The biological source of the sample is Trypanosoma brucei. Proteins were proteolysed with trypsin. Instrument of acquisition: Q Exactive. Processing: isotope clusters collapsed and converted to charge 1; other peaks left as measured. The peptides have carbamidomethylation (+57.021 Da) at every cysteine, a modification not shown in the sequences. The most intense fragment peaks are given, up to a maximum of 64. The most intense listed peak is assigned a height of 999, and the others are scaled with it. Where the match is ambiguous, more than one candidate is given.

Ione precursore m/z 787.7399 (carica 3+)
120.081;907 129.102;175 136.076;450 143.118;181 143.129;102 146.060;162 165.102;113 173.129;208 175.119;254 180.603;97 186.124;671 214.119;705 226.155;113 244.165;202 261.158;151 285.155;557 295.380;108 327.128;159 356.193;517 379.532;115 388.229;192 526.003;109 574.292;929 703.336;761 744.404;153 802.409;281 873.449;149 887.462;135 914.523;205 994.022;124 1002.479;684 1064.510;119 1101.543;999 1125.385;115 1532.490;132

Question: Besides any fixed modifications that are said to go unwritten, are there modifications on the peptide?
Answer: No reportable modification.

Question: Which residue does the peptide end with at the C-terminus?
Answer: R, arginine.

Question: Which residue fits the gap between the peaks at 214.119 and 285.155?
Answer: Gap of 71.036 observed, consistent with residue mass 71.037 for alanine (A).

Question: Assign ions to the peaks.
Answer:
m/z 175.119: y1 +R
m/z 388.229: y4 +GGV
m/z 574.292: y6 +GE
m/z 703.336: y7 +E
m/z 802.409: y8 +V
m/z 873.449: y9 +A
m/z 1002.479: y10 +E
m/z 1101.543: y11 +V
m/z 214.119: b2 +NV
m/z 285.155: b3 +A
m/z 356.193: b4 +A
m/z 744.404: b8
m/z 186.124: a2
m/z 120.081: imm F

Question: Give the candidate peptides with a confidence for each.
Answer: NVAAVFAAAATSSVVEAVEGEGGVR, probability 0.99

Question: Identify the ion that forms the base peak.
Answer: The signal at m/z 1101.543 corresponds to y11, namely the last 11 residues (VEAVEGEGGVR), charge 1+.

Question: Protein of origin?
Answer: RRM domain-containing protein (Tb11.02.4460, Q385A8), residues 95 to 119.